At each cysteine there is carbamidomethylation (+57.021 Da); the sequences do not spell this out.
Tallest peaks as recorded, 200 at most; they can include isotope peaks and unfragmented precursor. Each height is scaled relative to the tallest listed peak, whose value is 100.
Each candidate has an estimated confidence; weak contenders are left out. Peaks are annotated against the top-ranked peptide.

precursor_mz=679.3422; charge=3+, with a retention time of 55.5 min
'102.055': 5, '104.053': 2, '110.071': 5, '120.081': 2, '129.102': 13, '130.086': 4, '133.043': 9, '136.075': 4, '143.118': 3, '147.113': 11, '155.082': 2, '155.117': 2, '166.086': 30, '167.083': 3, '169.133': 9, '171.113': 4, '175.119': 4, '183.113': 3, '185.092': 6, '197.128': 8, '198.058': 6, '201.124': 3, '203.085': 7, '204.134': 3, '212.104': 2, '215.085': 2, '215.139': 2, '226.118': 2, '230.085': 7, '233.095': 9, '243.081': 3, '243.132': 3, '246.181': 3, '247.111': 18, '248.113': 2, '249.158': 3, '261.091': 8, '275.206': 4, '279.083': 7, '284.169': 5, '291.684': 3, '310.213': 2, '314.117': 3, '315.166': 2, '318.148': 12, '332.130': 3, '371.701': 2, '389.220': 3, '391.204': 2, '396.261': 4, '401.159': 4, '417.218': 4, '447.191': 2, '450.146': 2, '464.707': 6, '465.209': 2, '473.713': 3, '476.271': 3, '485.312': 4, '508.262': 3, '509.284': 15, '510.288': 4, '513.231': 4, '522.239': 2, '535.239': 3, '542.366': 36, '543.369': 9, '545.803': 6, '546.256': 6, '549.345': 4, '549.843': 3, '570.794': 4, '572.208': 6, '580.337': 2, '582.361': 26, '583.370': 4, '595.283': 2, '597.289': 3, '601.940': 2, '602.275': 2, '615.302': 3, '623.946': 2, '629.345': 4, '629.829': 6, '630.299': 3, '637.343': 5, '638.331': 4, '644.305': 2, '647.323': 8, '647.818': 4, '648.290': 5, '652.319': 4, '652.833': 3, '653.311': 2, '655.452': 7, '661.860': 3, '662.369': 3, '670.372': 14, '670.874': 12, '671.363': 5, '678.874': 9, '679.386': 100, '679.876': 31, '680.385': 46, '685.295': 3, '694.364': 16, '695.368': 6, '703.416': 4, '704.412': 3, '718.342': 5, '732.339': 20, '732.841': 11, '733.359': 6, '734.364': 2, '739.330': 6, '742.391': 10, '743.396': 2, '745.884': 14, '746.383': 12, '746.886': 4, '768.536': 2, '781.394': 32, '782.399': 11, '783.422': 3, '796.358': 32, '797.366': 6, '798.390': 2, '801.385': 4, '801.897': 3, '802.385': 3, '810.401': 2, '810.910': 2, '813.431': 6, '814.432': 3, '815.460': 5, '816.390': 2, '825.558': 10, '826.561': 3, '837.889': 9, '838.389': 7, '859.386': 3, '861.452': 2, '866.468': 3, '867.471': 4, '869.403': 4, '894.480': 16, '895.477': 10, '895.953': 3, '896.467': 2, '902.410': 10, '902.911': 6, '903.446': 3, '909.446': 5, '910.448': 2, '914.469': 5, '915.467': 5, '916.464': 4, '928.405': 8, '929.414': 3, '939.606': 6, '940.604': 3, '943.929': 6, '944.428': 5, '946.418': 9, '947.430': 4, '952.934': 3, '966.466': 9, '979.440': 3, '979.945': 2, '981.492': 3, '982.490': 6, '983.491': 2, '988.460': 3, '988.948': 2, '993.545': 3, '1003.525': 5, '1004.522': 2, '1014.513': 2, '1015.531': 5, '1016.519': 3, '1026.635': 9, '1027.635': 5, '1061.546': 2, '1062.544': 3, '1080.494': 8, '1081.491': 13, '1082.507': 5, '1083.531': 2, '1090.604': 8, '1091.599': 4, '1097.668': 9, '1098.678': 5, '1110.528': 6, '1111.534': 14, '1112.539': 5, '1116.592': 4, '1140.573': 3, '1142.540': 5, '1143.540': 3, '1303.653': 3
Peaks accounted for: 147.113 is y1, 284.169 is y2, 509.284 is y5, 637.343 is y7, 694.364 is y8, 781.394 is y9, 391.204 is y9 2+, 894.480 is y10, 993.545 is y11, 1090.604 is y12, 545.803 is y12 2+, 745.884 is y16 2+, 810.401 is y17 2+, 247.111 is b2, 318.148 is b3, 417.218 is b4, 546.256 is b5, 859.386 is b8, 946.418 is b9, 1142.540 is b11, 129.102 is y1-H2O, 130.086 is y1-NH3, 183.113 is b2-CH4SO, 928.405 is b9-H2O, 389.220 is a4, 226.118 is int GAP, 310.213 is int PVL, 315.166 is int LSGG, 447.191 is int M[+15.9949]AVE, 597.289 is int PTDSPV, 102.055 is imm E, 104.053 is imm M, 110.071 is imm H, 248.113 is b2 M+1, 510.288 is y5 M+1, 695.368 is y8 M+1, 746.383 is y16 2+ M+1, 746.886 is y16 2+ M+2, 782.399 is y9 M+1, 895.477 is y10 M+1, 929.414 is b9-H2O M+1, 947.430 is b9 M+1, 1091.599 is y12 M+1, 1143.540 is b11 M+1
Candidate: VM[+15.9949]AVEPTDSPVLSGGAPGAHK
Confidence: 0.99
Other possibilities: none
Error: +0.2 ppm
Explained intensity: 24%
Probably co-isolated: VM[+15.9949]EDYGAVTEVK, charge 2, m/z 678.82; its peaks: 246.181 is y2, 476.271 is y4, 866.468 is y8, 981.492 is y9, 1110.528 is y10

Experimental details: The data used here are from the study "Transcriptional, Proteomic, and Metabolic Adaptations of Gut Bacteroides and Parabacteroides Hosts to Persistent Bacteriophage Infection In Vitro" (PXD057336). The proteins had been digested by trypsin. Fragmentation: HCD; instrument: Orbitrap Exploris 480.